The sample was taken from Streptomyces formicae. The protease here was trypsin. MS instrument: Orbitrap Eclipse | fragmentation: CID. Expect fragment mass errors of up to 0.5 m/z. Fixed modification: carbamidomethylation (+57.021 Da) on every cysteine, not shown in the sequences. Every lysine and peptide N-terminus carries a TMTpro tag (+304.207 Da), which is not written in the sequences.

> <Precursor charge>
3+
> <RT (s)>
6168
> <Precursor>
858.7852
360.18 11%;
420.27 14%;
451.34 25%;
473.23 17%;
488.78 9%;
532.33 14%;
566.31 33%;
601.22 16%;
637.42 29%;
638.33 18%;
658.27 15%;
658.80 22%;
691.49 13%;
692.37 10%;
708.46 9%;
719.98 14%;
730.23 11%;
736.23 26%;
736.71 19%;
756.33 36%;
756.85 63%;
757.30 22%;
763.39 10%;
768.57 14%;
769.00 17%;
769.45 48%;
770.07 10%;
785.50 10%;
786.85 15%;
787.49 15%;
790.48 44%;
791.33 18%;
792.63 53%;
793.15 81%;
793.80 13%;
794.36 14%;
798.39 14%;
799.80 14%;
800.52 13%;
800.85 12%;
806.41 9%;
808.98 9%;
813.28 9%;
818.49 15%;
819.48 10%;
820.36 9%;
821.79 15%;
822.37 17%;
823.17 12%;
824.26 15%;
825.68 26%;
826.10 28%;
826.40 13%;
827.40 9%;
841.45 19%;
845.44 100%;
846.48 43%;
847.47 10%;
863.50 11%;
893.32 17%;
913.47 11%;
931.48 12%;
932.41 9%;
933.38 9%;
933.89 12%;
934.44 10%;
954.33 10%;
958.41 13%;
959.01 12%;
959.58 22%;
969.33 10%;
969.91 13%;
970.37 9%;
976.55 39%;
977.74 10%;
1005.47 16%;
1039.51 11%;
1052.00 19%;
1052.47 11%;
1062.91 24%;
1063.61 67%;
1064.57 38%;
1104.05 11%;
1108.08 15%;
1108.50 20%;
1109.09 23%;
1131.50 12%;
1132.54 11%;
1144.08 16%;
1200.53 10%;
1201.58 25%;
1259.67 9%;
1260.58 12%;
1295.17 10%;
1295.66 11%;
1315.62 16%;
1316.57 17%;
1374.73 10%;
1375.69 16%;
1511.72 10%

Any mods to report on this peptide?
No, there is none to report.

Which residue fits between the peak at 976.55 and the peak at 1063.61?
Gap: 87.06 | Match: serine (S) | Residue mass: 87.03

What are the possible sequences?
LCLVWSPVDPLCEEVIANR 99%

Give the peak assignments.
793.15 (b11 2+) | 1063.61 (b6) | 756.85 (y13 2+) | 790.48 (b4) | 976.55 (b5) | 1064.57 (b6 13C) | 736.71 (b10 2+) | 791.33 (b4 13C) | 473.23 (y4) | 1315.62 (y11) | 1108.08 (b16 2+) | 658.27 (y11 2+) | 799.80 (y14 2+) | 691.49 (b3) | 360.18 (y3) | 1374.73 (b9) | 1511.72 (y13) | 977.74 (b5 13C) | 1200.53 (y10 or b18 2+) | 1259.67 (b8)

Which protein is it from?
Exoenzymes regulatory protein AepA (KY5_6450c, A0A291QIT0), residues 266 to 284.